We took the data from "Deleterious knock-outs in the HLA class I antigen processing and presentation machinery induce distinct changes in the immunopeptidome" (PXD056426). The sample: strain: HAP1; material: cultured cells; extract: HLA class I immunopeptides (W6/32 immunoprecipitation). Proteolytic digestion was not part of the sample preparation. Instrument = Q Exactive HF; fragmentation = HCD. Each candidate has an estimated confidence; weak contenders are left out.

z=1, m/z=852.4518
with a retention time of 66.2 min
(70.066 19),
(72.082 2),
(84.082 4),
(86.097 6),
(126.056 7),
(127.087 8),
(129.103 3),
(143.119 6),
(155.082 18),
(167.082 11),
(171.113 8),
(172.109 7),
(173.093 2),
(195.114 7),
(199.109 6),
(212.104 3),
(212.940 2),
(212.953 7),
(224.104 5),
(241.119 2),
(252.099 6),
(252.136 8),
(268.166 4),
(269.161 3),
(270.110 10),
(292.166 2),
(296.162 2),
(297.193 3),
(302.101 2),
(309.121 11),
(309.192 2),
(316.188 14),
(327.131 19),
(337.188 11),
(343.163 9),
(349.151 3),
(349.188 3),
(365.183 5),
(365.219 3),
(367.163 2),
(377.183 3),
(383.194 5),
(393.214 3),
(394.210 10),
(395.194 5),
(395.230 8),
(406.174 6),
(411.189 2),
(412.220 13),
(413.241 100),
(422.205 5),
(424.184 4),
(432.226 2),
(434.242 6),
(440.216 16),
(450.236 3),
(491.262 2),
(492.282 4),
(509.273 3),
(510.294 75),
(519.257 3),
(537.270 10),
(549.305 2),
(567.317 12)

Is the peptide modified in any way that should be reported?
The answer is no.

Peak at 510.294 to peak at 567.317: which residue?
Delta = 57.023; match: glycine (G) (residue mass 57.021).

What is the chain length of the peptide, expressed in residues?
It has 9 residues.

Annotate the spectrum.
316.188 = y3+ +PTV | 413.241 = y4+ +P | 510.294 = y5+ +P | 567.317 = y6+ +G | 171.113 = b2+ +GL | 343.163 = b4+ +DG | 440.216 = b5+ +P | 537.270 = b6+ +P | 395.230 = y4-H2O+ | 492.282 = y5-H2O+ | 549.305 = y6-H2O+ | 422.205 = b5-H2O+ | 519.257 = b6-H2O+ | 143.119 = a2+ | 412.220 = a5+ | 509.273 = a6+ | 127.087 = int GP-CO | 155.082 = int GP | 195.114 = int PP | 199.109 = int PT | 252.136 = int GPP | 270.110 = int DGP | 292.166 = int PPP | 296.162 = int PPT | 349.188 = int GPPP | 367.163 = int DGPP | 383.194 = int LDGP | 393.214 = int PPPT | 70.066 = P immonium | 72.082 = V immonium | 86.097 = L/I immonium

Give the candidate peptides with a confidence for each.
1. GLDGPPPTV (99%)